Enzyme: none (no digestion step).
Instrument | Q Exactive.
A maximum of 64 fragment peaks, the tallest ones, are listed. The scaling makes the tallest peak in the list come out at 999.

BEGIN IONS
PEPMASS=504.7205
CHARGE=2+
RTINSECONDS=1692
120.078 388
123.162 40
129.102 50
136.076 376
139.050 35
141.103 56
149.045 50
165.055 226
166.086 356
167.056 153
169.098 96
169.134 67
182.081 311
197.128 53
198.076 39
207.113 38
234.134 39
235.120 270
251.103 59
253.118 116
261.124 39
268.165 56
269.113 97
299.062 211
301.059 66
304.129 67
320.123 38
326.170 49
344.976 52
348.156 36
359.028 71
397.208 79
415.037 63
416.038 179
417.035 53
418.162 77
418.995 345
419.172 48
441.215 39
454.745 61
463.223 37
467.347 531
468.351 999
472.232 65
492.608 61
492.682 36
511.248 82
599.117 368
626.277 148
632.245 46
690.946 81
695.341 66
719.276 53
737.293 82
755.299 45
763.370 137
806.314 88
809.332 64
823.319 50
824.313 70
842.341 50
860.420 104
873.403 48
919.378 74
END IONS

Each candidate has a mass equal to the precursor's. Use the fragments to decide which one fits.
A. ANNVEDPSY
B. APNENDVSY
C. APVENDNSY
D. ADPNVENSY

It is C, APVENDNSY. How many b and y ions does each candidate match? 2 for A, 3 for B, 7 for C and 3 for D.

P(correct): 99%
Assigned peaks:
immonium Y	136.076
a2	141.103
b2	169.098
y1	182.081
y2-18	251.103
b3	268.165
y2	269.113
b4	397.208
b5	511.248
b6	626.277
y8-18	919.378